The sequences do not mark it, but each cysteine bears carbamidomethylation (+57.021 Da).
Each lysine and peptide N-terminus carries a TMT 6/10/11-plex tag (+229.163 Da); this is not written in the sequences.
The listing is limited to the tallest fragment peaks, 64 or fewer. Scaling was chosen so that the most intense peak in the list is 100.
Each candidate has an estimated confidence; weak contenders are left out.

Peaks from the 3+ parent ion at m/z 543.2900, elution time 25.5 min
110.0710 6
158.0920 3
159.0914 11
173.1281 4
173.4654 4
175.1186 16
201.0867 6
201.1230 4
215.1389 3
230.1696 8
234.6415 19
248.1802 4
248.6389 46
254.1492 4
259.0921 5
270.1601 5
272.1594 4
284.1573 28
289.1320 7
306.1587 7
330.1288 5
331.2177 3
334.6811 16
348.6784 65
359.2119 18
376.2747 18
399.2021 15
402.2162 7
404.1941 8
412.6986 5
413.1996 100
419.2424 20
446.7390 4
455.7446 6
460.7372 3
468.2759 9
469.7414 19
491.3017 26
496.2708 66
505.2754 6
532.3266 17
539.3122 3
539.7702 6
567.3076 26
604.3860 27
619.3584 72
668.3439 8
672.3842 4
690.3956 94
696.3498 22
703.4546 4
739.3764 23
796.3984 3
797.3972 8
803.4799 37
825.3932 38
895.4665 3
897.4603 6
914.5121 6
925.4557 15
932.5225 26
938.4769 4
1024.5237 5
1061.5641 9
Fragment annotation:
110.0710,imm(H)
158.0920,y_1-17
173.1281,int(SI-28)
175.1186,y_1
201.0867,int(AE)
201.1230,int(SI)
230.1696,cleaved tag
248.6389,b_2^2+
254.1492,int(LAS-18)
259.0921,int(EE)
272.1594,int(LAS)
284.1573,b_3^2+
289.1320,y_2-17
306.1587,y_2
330.1288,int(AEE)
331.2177,a_1
348.6784,b_4^2+
359.2119,b_1
402.2162,y_3-17
404.1941,b_5-18^2+
413.1996,b_5^2+
419.2424,y_3
460.7372,b_6-18^2+
468.2759,a_2
469.7414,b_6^2+
496.2708,b_2
532.3266,y_4
539.3122,a_3
539.7702,b_8-18^2+
567.3076,b_3
619.3584,y_5
672.3842,y_6-18
690.3956,y_6
696.3498,b_4
797.3972,a_5
803.4799,y_7
825.3932,b_5
914.5121,y_8-18
932.5225,y_8
938.4769,b_6
1061.5641,y_9
Best match: EHAEELASILMR, fairly high, 90%
Elemental formula: C67[13C]4H119N18[15N]O22S | Theoretical neutral mass: 1626.8602 Da | Error: -7.4 ppm | Matched intensity: 78% | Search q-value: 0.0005 | Source protein: aldehyde dehydrogenase (NAD(+)) (CTHT_0001500, G0RZ29) | Position in protein: 77-88 | Observed mass: 1626.848 Da | Stretches of unproven order: none

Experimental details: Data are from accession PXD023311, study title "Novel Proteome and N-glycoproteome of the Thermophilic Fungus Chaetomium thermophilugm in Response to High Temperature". The sample was prepared from Thermochaetoides thermophila. Sample details: strain: CGMCC 3.17990; material: mycelium; medium: CCM medium; time: 3 days growth; temperature: 30, 50 and 55 °C mixed in one TMT set; fraction: 16. The protease here was trypsin. These are HCD spectra acquired on Q Exactive Plus.